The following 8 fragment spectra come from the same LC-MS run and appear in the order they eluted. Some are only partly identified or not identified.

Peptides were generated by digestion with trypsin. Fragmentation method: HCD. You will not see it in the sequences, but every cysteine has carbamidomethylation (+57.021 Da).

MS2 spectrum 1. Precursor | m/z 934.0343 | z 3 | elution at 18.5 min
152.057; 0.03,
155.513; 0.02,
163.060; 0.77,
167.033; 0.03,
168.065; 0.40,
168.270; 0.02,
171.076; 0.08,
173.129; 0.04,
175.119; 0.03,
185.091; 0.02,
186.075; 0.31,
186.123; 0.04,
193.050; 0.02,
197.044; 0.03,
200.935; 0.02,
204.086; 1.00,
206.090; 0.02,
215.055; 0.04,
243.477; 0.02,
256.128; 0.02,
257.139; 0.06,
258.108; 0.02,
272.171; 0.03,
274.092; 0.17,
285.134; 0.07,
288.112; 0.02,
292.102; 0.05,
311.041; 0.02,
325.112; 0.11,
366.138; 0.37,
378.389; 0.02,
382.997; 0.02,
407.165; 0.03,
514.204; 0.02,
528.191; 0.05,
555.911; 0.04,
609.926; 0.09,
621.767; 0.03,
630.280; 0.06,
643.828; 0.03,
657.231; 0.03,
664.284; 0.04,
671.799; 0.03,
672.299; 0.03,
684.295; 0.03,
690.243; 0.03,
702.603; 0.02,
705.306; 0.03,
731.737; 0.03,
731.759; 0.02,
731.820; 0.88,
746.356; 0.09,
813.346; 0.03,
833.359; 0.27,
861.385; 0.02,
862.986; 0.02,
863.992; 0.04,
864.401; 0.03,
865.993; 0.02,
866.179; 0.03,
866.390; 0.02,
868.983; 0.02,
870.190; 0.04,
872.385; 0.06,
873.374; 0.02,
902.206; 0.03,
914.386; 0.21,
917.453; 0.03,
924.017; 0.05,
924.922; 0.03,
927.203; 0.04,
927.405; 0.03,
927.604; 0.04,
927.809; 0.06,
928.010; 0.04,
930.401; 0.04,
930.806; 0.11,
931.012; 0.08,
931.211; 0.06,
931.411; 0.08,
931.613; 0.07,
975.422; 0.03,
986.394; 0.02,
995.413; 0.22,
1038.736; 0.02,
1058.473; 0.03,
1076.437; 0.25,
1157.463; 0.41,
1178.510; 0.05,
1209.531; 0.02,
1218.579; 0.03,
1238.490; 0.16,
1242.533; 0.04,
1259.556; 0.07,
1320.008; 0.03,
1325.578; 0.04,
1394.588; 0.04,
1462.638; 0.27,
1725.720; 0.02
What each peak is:
y1	175.119
y2	272.171
y3 2+	186.123
y7	746.356
y8	861.385
y9	975.422
b2	285.134
b4	514.204
a2	257.139
HexNAc-2H2O	168.065
HexNAc-H2O	186.075
HexNAc	204.086
HexHexNAc	366.138
Hex2HexNAc	528.191
Y2 3+	555.911
Y3 3+	609.926
Y0 2+	630.280
Y1 2+	731.820
Y2 2+	833.359
Y3 2+	914.386
Y4 2+	995.413
Y5 2+	1076.437
Y0	1259.556
Y1	1462.638
Match: HFNDSGACVPR, glycosylated (about 1541 Da of glycan, composition uncertain), 90%

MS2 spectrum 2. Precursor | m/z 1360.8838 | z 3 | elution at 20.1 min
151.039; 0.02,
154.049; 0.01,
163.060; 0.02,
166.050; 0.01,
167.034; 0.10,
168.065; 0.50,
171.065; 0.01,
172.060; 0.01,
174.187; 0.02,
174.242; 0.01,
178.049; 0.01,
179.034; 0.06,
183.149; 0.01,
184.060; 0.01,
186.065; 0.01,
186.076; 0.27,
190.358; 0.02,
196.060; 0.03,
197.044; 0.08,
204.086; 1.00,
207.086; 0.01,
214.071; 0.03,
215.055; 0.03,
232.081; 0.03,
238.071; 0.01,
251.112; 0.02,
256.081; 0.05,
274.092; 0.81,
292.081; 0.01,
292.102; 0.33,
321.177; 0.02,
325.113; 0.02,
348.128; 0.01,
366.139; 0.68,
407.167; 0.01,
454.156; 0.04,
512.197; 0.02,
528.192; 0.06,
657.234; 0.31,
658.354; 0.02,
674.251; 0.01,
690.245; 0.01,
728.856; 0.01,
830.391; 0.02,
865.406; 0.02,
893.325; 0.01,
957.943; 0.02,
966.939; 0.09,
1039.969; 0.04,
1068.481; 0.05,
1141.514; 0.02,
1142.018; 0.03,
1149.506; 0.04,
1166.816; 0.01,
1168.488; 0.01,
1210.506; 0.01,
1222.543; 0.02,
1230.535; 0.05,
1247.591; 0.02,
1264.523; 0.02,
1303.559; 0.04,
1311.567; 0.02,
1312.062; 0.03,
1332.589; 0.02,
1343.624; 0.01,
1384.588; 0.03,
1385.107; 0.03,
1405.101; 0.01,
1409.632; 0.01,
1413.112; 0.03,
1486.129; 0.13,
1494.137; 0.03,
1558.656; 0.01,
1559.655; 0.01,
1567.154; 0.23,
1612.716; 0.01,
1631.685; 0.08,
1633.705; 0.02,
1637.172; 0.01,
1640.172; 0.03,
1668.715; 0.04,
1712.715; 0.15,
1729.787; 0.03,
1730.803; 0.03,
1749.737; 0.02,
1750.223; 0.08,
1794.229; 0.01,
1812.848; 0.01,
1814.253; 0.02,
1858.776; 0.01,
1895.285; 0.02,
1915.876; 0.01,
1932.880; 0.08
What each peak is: no assignments
Match: unidentified

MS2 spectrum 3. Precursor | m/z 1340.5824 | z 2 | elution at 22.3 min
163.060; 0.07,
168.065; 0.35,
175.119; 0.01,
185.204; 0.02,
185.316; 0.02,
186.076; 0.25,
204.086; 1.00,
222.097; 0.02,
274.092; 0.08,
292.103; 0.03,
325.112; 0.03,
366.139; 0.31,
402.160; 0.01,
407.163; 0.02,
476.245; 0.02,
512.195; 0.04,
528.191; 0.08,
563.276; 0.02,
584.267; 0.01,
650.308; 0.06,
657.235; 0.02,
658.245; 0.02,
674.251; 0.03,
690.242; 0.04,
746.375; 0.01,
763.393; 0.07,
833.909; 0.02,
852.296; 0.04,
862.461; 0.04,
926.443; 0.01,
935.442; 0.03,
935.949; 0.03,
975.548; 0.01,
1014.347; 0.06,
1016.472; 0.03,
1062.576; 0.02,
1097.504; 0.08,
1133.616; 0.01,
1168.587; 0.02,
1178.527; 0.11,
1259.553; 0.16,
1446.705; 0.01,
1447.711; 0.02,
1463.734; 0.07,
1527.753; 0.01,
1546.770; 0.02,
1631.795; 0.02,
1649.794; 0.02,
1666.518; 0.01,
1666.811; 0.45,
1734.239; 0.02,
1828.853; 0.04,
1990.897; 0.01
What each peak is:
y4	476.245
y5	563.276
y6	650.308
y7	763.393
y8	862.461
y9	975.548
y10	1062.576
y11	1133.616
b4	402.160
b6-H2O	584.267
HexNAc-2H2O	168.065
HexNAc-H2O	186.076
HexNAc	204.086
HexHexNAc	366.139
Hex2HexNAc	528.191
Y1 2+	833.909
Y2 2+	935.442
Y3 2+	1016.472
Y4 2+	1097.504
Y5 2+	1178.527
Y0	1463.734
Y1	1666.811
Y2 2+ 13C	935.949
Match: SENASLVLSSSNQK with an N-glycan of about 1216 Da, composition not settled, 90%

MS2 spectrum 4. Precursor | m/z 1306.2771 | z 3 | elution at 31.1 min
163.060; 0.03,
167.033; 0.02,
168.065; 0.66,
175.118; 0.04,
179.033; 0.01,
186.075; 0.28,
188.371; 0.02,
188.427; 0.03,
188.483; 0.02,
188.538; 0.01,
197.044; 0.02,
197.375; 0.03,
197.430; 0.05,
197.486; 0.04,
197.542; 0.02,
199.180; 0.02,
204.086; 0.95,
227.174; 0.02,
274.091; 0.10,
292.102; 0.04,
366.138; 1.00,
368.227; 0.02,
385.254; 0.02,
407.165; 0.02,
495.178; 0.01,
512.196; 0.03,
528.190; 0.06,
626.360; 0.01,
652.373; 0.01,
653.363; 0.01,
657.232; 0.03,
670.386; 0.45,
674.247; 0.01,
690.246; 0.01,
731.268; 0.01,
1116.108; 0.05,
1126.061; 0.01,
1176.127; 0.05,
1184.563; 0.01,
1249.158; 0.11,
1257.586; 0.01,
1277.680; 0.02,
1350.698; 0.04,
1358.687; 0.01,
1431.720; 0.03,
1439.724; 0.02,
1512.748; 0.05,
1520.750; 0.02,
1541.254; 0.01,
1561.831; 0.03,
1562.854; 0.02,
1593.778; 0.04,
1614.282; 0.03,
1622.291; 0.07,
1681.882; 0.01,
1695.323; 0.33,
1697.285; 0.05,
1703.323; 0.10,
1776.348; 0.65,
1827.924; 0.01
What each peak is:
y1	175.118
y3	385.254
y6	670.386
b2	227.174
y3-NH3	368.227
y6-H2O	652.373
y6-NH3	653.363
a2	199.180
HexNAc-2H2O	168.065
HexNAc-H2O	186.075
HexNAc	204.086
HexHexNAc	366.138
HexHexNAcFuc	512.196
Hex2HexNAc	528.190
Y1 2+	1176.127
Y1+Fuc 2+	1249.158
Y2 2+	1277.680
Y2+Fuc 2+	1350.698
Y3 2+	1358.687
Y4 2+	1439.724
Y5 2+	1520.750
Match: IIVPLNNRENISDPTSPLR with an N-glycan of about 1769 Da, composition not settled, 90%

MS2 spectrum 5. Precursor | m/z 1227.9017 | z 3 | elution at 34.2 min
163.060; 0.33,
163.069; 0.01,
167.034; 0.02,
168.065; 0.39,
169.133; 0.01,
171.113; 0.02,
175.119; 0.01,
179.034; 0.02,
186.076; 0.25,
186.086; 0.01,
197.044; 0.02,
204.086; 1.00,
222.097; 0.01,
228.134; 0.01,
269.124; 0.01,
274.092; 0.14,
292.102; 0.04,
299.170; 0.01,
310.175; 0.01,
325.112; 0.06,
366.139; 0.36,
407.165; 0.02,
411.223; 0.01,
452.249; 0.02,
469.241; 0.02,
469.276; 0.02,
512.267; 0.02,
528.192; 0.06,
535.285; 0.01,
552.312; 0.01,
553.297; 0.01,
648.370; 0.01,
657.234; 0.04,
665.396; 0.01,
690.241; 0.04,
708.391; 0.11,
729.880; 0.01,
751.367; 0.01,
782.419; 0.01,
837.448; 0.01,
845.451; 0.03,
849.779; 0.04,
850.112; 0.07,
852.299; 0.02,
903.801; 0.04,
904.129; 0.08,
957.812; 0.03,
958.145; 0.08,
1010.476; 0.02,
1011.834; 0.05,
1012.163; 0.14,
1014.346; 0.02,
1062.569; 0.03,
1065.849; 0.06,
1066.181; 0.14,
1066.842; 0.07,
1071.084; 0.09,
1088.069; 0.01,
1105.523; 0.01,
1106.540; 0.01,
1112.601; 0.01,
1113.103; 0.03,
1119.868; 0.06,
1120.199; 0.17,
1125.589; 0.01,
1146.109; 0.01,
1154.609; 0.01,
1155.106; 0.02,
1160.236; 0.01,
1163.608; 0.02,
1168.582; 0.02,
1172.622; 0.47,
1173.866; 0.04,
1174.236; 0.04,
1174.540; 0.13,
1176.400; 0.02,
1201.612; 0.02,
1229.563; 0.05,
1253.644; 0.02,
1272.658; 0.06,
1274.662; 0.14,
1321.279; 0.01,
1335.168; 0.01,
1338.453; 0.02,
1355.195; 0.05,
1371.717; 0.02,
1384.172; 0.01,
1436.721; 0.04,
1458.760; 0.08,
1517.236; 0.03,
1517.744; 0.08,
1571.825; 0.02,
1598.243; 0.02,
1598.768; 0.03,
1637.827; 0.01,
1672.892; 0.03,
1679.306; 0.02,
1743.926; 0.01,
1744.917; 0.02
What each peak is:
y2	310.175
y3	411.223
y4	512.267
y6	708.391
y7	845.451
y10	1201.612
y11	1272.658
y12	1371.717
y13	1458.760
y13 2+	729.880
y15	1672.892
y16	1743.926
b2	171.113
b5	469.276
b5-NH3	452.249
b6-H2O	552.312
b6-NH3	553.297
b7-H2O	665.396
HexNAc-2H2O	168.065
HexNAc-H2O	186.076
HexNAc	204.086
HexHexNAc	366.139
Hex2HexNAc	528.192
Y2 3+	849.779
Y3 3+	903.801
Y4 3+	957.812
Y5 3+	1011.834
Y0 2+	1071.084
Y1 2+	1172.622
Y3 2+	1355.195
Y5 2+	1517.236
internal-NA	186.086
internal-LN	228.134
internal-LNA	299.170
Y2 3+ 13C	850.112
Y3 3+ 13C	904.129
Y4 3+ 13C	958.145
Y5 3+ 13C	1012.163
Y5 2+ 13C	1517.744
y16 13C	1744.917
Match: GILNATISVAEINHPVTTYK with an N-glycan of about 1541 Da, composition not settled, 90%

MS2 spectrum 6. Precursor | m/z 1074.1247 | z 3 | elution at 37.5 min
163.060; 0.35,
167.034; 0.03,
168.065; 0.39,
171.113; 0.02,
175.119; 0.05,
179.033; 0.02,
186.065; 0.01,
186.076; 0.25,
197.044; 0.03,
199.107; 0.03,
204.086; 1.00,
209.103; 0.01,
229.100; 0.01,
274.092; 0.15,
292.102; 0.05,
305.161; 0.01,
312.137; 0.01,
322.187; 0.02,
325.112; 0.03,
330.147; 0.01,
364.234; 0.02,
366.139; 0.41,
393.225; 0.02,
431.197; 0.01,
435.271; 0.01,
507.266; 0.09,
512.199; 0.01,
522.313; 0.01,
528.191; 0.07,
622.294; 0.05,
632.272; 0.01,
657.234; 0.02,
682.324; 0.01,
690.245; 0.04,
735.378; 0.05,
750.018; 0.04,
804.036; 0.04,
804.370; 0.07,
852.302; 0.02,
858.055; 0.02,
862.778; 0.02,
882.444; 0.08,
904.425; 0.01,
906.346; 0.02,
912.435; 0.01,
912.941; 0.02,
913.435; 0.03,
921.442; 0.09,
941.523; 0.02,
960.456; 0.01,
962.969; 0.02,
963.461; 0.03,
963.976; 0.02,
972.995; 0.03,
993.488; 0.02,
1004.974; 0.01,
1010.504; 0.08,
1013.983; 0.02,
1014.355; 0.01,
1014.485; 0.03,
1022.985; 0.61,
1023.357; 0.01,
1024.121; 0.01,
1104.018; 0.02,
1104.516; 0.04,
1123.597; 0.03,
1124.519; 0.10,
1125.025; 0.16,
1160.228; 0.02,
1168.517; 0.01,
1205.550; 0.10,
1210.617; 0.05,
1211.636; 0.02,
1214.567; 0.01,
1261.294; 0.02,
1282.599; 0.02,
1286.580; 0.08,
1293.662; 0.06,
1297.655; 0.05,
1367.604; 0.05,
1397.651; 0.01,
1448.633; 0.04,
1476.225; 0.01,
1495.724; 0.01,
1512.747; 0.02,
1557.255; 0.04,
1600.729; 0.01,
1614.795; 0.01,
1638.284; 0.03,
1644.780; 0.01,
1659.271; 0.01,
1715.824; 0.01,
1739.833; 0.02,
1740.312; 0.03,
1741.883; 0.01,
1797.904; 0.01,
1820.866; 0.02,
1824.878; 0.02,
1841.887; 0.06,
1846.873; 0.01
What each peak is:
y1	175.119
y2	322.187
y3	393.225
y4	507.266
y5	622.294
y6	735.378
y7	882.444
y8	1010.504
y9	1123.597
y10	1210.617
y11	1297.655
y13	1512.747
b2	199.107
b3	330.147
b4	431.197
b6	632.272
b9	960.456
y2-NH3	305.161
y8-NH3	993.488
y13-NH3	1495.724
b3-H2O	312.137
a2	171.113
HexNAc-2H2O	168.065
HexNAc-H2O	186.076
HexNAc	204.086
HexHexNAc	366.139
Hex2HexNAc	528.191
Y1 3+	682.324
Y2 3+	750.018
Y3 3+	804.036
Y4 3+	858.055
Y0 2+	921.442
Y1 2+	1022.985
Y2 2+	1124.519
Y3 2+	1205.550
Y4 2+	1286.580
Y5 2+	1367.604
Y0	1841.887
internal-PM	229.100
Y3 3+ 13C	804.370
Y2 2+ 13C	1125.025
Match: TPMTNSSIQFLDNAFR carrying about 1378 Da of N-glycan of unsettled composition, 90%

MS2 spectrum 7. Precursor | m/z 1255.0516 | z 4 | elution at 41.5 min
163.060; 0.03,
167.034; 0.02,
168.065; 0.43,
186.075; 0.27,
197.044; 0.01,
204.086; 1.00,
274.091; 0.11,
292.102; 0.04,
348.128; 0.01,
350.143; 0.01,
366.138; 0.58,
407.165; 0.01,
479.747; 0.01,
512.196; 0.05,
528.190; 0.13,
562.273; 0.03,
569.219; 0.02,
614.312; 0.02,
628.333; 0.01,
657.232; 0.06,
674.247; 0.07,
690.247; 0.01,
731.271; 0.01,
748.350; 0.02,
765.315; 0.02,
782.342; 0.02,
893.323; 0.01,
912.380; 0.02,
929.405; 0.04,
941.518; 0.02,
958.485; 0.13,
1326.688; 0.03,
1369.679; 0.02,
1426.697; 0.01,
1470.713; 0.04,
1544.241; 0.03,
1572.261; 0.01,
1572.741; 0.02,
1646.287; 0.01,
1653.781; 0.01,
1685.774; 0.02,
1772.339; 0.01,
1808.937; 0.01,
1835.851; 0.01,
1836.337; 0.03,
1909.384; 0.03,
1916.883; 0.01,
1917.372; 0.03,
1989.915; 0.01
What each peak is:
y5	562.273
y6	748.350
y8	958.485
y8 2+	479.747
y11 2+	628.333
y12	1326.688
y17	1808.937
b7	782.342
b8	929.405
b7-NH3	765.315
b8-NH3	912.380
HexNAc-2H2O	168.065
HexNAc-H2O	186.075
HexNAc	204.086
HexHexNAc	366.138
HexHexNAcFuc	512.196
Hex2HexNAc	528.190
Y1 2+	1470.713
Y2 2+	1572.261
Match: NPNNDQVFPNGTLAPSIPIWGGSWR, glycosylated (about 2280 Da of glycan, composition uncertain), 90%

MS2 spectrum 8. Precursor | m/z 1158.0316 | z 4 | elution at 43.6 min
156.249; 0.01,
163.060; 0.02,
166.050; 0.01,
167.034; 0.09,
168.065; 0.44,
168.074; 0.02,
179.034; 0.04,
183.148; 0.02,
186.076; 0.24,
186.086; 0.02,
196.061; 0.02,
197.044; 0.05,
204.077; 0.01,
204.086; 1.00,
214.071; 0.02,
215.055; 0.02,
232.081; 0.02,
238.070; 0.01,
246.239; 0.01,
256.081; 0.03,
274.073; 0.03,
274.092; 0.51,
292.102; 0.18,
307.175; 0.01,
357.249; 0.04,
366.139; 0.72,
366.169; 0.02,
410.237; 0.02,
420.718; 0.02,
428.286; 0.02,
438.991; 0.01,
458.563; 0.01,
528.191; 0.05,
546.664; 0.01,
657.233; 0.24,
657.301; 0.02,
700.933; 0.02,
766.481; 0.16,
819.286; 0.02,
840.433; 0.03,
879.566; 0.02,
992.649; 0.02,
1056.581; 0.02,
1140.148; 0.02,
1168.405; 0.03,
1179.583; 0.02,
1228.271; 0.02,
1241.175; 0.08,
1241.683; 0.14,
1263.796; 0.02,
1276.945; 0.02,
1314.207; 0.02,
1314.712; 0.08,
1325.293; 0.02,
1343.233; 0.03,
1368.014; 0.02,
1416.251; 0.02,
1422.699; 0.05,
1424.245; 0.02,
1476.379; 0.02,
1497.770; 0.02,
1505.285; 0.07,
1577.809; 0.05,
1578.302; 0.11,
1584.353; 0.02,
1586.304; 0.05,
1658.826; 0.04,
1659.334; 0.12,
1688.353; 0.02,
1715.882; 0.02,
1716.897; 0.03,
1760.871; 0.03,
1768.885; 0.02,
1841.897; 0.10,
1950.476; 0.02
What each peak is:
y3	357.249
y4	428.286
y7	766.481
y8	879.566
y9	992.649
y12	1263.796
HexNAc-2H2O	168.065
HexNAc-H2O	186.076
HexNAc	204.086
NeuAc-H2O	274.092
NeuAc	292.102
HexHexNAc	366.139
Hex2HexNAc	528.191
HexHexNAcNeuAc	657.233
Y1 2+	1241.175
Y1+Fuc 2+	1314.207
internal-PLQA	410.237
Y1 2+ 13C	1241.683
Match: IYSN(+2350.83)HSALESLALIPLQAPLK, 90%
Precursor error: -1.4 ppm | Explained intensity: 70% | Bond coverage: 6 of 20 | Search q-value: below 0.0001